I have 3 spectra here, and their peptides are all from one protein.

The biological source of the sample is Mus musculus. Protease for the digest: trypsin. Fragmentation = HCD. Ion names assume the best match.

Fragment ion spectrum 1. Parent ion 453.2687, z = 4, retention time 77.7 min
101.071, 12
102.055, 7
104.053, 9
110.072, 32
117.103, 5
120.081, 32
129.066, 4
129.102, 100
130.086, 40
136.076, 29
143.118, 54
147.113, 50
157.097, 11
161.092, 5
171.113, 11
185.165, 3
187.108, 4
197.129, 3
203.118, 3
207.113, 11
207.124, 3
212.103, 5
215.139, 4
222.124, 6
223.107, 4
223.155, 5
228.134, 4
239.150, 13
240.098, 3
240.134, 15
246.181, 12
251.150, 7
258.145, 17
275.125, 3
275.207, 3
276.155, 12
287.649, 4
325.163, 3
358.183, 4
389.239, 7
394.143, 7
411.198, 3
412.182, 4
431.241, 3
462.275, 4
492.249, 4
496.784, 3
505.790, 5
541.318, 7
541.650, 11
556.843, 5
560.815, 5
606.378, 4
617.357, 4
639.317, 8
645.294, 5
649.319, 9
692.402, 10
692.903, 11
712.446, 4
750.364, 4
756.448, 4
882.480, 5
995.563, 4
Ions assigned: 129.102 is y1-H2O | 143.118 is a2 | 147.113 is y1 | 130.086 is y1-NH3 | 258.145 is y2-H2O | 101.071 is imm. Q | 276.155 is y2 | 692.903 is y12++ 13C | 171.113 is b2 | 692.402 is y12++ | 102.055 is imm. E | 389.239 is y3 | 556.843 is y9++ | 606.378 is y10++ | 756.448 is y13++
What it could be:
  AVQKGDVVRVQQLLEK (0.99)

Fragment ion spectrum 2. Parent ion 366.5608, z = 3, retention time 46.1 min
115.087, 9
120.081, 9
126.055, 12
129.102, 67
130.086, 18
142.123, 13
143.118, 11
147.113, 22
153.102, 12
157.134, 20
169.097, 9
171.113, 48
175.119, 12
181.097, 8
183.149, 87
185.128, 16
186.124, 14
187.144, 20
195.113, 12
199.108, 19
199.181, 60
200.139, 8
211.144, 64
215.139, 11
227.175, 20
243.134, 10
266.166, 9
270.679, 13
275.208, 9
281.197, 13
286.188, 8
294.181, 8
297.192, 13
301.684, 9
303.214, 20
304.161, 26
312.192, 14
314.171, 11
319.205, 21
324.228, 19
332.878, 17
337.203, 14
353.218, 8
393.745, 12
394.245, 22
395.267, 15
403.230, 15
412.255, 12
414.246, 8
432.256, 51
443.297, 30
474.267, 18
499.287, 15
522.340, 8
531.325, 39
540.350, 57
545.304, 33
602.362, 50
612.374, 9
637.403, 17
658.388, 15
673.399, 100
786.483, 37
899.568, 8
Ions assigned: 673.399 is y6 | 129.102 is y1-H2O | 432.256 is y3 | 602.362 is y5 | 171.113 is a2 | 531.325 is y4 | 786.483 is y7 | 147.113 is y1 | 303.214 is y2 | 324.228 is int(PLI) | 199.108 is b2 | 130.086 is y1-NH3 | 332.878 is y9+++ | 395.267 is int(PLIA) | 337.203 is y6++ | 312.192 is b3 | 393.745 is y7++ | 301.684 is y5++ | 266.166 is y4++ | 181.097 is b2-H2O | 899.568 is y8 | 286.188 is y2-NH3 | 414.246 is y3-H2O | 294.181 is b3-H2O
What it could be:
  TPLIAAVERK (0.99)
Another precursor seems to contribute: GKLEAIITPPPAKK, 4+, precursor 366.48. Ions: 186.124 is b2 | 275.208 is y2 | 443.297 is y4 | 499.287 is b5 | 540.350 is y5 | 612.374 is b6 | 637.403 is y6

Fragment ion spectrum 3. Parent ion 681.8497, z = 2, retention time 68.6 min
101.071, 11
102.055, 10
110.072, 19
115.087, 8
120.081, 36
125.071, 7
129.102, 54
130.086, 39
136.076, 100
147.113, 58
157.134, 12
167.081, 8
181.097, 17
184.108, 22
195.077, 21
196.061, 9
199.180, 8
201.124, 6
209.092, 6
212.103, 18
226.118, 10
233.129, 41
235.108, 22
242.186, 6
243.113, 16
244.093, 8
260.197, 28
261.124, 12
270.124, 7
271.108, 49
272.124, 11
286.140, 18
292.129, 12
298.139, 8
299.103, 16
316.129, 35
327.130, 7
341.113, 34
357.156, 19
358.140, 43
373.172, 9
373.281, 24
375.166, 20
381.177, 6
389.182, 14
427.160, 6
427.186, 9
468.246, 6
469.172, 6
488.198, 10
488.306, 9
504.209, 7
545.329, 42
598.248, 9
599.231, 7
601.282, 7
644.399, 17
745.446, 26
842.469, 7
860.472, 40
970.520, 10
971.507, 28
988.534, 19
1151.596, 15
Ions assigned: 136.076 is imm. Y | 147.113 is y1 | 129.102 is y1-H2O | 358.140 is b3-NH3 | 545.329 is y5 | 233.129 is int(PY-CO) | 860.472 is y8 | 130.086 is y1-NH3 | 260.197 is y2 | 971.507 is y9-NH3 | 745.446 is y7 | 373.281 is y3 | 184.108 is a2 | 195.077 is b2-NH3 | 375.166 is b3 | 988.534 is y9 | 357.156 is b3-H2O | 286.140 is int(GDL) | 212.103 is b2 | 644.399 is y6 | 1151.596 is y10 | 389.182 is int(PYQ) | 261.124 is int(PY) | 292.129 is int(YQ) | 101.071 is imm. Q | 272.124 is int(VGD) | 970.520 is y9-H2O | 488.306 is y4 | 373.172 is int(DTVG) | 244.093 is int(QD) | 504.209 is int(PYQD) | 842.469 is y8-H2O | 242.186 is y2-H2O | 201.124 is int(TV)
What it could be:
  NPYQDTVGDLLK (0.99)

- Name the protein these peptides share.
  2-5A-dependent ribonuclease (Rnasel, Q05921).

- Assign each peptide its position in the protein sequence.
  AVQKGDVVRVQQLLEK (32-47), TPLIAAVERK (241-250), NPYQDTVGDLLK (652-663).

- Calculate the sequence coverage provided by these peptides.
  The coverage comes to 38 of 735 residues, or 5%.